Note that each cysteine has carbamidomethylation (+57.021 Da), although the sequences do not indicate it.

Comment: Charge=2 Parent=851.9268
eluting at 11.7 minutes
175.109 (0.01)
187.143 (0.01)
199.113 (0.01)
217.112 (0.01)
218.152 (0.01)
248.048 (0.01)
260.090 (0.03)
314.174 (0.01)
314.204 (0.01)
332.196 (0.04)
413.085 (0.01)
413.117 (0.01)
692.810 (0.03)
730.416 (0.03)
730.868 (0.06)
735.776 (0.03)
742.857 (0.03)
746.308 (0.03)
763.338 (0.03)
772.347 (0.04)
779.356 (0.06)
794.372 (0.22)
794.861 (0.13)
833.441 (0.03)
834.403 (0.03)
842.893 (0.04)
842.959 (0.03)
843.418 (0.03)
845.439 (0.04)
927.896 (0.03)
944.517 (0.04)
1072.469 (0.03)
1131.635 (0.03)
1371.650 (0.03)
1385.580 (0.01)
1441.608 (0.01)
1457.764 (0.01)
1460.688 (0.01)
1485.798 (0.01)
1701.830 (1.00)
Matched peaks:
- 218.152: y2
- 332.196: y3
- 730.416: y7
- 845.439: y8
- 944.517: y9
- 730.868: y14++
- 1371.650: b13
- 843.418: parent-NH3++
Rank 1: LESGDEKVDVEAVNAK
Probability correct: 90%
Not ruled out: none close
Modified residues: none | Formula: C71H119N19O29 | Precursor mass error: -1.8 ppm | Matched intensity: 12% | Bonds covered: 6 of 15 | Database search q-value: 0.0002 | Precursor neutral mass: 1701.839 Da

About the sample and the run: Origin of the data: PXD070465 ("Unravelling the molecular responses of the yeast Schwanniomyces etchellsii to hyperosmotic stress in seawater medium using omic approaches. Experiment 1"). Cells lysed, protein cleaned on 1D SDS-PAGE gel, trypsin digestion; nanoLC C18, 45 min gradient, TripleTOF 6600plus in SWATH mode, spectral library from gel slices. Conditions of this sample: organism: Schwanniomyces etchellsii; strain: CECT 11406; material: yeast cells. Digest: trypsin. Instrument = TripleTOF 6600+.